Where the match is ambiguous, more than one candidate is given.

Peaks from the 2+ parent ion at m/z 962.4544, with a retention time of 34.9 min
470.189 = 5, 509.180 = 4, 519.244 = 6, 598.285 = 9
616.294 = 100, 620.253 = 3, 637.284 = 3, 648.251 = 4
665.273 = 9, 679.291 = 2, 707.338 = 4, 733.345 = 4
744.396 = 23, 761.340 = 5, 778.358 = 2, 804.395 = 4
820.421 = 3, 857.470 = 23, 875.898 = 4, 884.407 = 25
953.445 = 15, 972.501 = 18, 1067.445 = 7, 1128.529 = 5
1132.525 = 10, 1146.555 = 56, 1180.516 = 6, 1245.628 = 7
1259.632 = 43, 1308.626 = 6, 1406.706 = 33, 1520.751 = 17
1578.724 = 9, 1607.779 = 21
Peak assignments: [(519.24, "y5"), (616.29, "y6"), (744.40, "y7"), (857.47, "y8"), (972.50, "y9"), (1146.56, "y10"), (1259.63, "y11"), (1406.71, "y12"), (1520.75, "y13"), (1607.78, "y14"), (804.40, "y14^2"), (884.41, "y15^2"), (665.27, "b6"), (778.36, "b7"), (1067.45, "b9"), (1180.52, "b10"), (1308.63, "b11"), (598.29, "y6-18"), (1128.53, "y10-18"), (875.90, "y15-17^2"), (648.25, "b6-17"), (761.34, "b7-17"), (953.45, "p-18^2"), (470.19, "int PGDEA"), (509.18, "int C[+57.0215]SNF")]
Plausible peptides:
1. GVC[+57.0215]SNFLC[+71.0371]DLKPGDEAK | 90%
Elemental formula: C81H130N22O28S2
Theoretical neutral mass: 1922.8866 Da
Intensity explained: 91%
Bond coverage: 11 of 16
Measured neutral mass: 1922.894 Da
Residues the ladder does not order: G1-V2, G13-K17

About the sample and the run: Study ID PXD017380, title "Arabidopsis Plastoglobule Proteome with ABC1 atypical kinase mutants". The material is from Arabidopsis thaliana. The study asks how loss of ABC1 atypical kinases changes the protein composition of chloroplast plastoglobules and thylakoids in Arabidopsis. Wild type and null mutants abc1k1, abc1k3 and abc1k6 were grown on soil, and plastoglobule and thylakoid proteins were separated on two gels (biological replicates). Each lane was cut into gel slices and analysed by label-free LC-MS/MS. Conditions of this sample: strain: Col-0; time: 2.5 weeks growth; medium: soil, 16 hour photoperiod. Cleaved with trypsin. Spectrometer: Q Exactive.